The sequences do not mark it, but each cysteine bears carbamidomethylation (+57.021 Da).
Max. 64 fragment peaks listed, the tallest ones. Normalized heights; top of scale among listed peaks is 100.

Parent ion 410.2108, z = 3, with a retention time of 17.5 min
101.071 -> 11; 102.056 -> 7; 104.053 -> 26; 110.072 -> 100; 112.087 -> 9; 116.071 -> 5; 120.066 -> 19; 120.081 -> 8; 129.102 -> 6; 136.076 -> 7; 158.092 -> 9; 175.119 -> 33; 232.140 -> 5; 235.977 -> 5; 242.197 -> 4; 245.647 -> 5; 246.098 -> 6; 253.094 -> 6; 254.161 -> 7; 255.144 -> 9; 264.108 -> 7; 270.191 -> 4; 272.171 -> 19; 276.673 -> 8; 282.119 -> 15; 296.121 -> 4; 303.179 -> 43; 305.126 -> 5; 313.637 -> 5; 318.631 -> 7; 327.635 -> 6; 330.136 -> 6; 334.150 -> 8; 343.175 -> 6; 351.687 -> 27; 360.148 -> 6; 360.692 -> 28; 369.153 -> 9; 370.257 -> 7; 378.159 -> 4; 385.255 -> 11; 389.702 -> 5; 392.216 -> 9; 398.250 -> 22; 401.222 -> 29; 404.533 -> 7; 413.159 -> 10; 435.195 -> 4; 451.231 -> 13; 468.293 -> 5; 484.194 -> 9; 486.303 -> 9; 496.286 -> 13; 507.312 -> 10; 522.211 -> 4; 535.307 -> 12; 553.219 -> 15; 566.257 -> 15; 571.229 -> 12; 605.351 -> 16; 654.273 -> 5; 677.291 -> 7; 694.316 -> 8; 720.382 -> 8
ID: RIQHQDFER - 0.99
Modifications: none; Precursor mass error: -0.2 ppm; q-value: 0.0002
Peak identities: 101.07 -> Q immonium; 102.06 -> E immonium; 110.07 -> H immonium; 112.09 -> R-NH3 immonium; 120.08 -> F immonium; 158.09 -> y1-NH3; 175.12 -> y1; 242.20 -> a2; 270.19 -> b2; 370.26 -> a3; 389.70 -> b6++; 398.25 -> b3; 404.53 -> p-NH3+++; 451.23 -> y3; 507.31 -> a4; 535.31 -> b4; 566.26 -> y4; 677.29 -> y5-NH3; 694.32 -> y5

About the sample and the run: enzyme=trypsin. Spectra were recorded on Q Exactive HF using HCD fragmentation.